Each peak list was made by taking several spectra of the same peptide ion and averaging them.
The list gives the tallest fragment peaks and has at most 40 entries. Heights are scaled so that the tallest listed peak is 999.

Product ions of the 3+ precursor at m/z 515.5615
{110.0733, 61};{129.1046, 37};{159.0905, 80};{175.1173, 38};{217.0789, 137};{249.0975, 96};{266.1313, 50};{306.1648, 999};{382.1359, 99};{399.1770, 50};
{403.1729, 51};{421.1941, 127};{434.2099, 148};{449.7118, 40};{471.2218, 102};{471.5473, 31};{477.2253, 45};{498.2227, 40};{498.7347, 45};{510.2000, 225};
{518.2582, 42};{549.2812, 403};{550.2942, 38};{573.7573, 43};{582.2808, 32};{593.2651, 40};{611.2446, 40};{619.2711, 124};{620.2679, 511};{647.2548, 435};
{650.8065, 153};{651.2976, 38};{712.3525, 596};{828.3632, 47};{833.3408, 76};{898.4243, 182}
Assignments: y1 +R at 175.12; y2 +M at 306.16; y3 +D at 421.19; y4 +K at 549.28; y5 +Y at 712.35; y6 +W at 898.42; y6²⁺ at 449.71; y7²⁺ +H at 518.26; y8²⁺ +Q at 582.28; y9²⁺ +H at 650.81; y9³⁺ at 434.21; y10³⁺ +E at 477.23; b3 +DEH at 382.14; b4 +Q at 510.20; b5 +H at 647.25; b6 +W at 833.34; b9²⁺ +YKD at 620.27; y3-H2O at 403.17; y4-H2O²⁺ at 266.13; y8-NH3²⁺ at 573.76; b9-H2O²⁺ at 611.24; a2 at 217.08; a5 at 619.27; imm H at 110.07; imm W at 159.09; y4+i at 550.29; y9²⁺+i at 651.30
Candidate: DEHQHWYKDMR
P(correct): 0.99
Elemental formula: C67H93N21O20S | Share of listed intensity explained: 91% | Backbone bonds with an ion: 10 of 10

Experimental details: This one is from Zea mays. Fragmentation mode: CID.